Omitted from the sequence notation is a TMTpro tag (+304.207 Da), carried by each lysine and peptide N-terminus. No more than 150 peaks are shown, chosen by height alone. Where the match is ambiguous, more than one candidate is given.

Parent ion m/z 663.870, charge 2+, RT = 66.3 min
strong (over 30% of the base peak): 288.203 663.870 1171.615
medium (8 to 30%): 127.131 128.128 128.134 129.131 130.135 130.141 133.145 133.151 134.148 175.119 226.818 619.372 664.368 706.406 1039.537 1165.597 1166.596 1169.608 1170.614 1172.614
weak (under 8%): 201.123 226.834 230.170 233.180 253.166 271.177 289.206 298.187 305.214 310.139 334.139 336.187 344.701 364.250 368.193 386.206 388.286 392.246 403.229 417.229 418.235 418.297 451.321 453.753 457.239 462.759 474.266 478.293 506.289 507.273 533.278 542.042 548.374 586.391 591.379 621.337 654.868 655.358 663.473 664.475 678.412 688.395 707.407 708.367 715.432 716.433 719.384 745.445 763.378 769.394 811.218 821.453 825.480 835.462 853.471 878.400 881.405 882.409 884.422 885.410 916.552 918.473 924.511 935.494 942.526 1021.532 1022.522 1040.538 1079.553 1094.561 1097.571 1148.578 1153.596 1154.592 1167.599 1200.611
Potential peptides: {"SNLSFADLR": "almost certain, 99%"}
Formula: C52[13C]7H96N14[15N]2O18 | Theoretical neutral mass: 1325.7264 Da | Bond coverage: 8 of 8 | Protein: Pentapeptide repeat-containing protein (Bd2873, Q6MJA8) | Location: 91-99 | Organism: Bdellovibrio bacteriovorus | Measured neutral mass: 1325.725 Da
Matched peaks: y1 = 175.12, y2 = 288.20, y3 = 403.23, y4 = 474.27, y5 = 621.34, y6 = 708.37, y7 = 821.45, y8 = 935.49, b1 = 392.25, b2 = 506.29, b3 = 619.37, b4 = 706.41, b5 = 853.47, b6 = 924.51, b7 = 1039.54, y2-NH3 = 271.18, y3-NH3 = 386.21, y4-NH3 = 457.24, y8-NH3 = 918.47, b4-H2O = 688.40, b5-H2O = 835.46, b7-H2O = 1021.53, a1 = 364.25, a2 = 478.29, a3 = 591.38, a4 = 678.41, a5 = 825.48, parent-H2O^2 = 654.87, parent-NH3^2 = 655.36, parent^2 = 663.87, int LS = 201.12, int FAD = 334.14, tag ion = 305.21, tag reporter = 127.13, tag reporter = 128.13, tag reporter = 128.13, tag reporter = 129.13, tag reporter = 130.14, tag reporter = 130.14, tag reporter = 133.15, tag reporter = 133.15, tag reporter = 134.15, y2+i = 289.21, parent^2+i = 664.37, b4+i = 707.41, b7+i = 1040.54

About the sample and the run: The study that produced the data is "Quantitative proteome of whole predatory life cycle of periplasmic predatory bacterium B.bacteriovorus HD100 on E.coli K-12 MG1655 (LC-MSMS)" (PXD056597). Sample species: Bdellovibrio bacteriovorus HD100. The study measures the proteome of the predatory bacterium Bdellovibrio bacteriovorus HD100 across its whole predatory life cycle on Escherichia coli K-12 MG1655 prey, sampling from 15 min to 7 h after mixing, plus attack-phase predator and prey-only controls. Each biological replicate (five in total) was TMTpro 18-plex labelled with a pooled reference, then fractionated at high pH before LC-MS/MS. Conditions of this sample: strain: HD100 and K-12 MG1655; material: cell pellet; genotype: wild type; medium: Ca/HEPES buffer. Digestion protease: trypsin. Spectra from Orbitrap Fusion Lumos.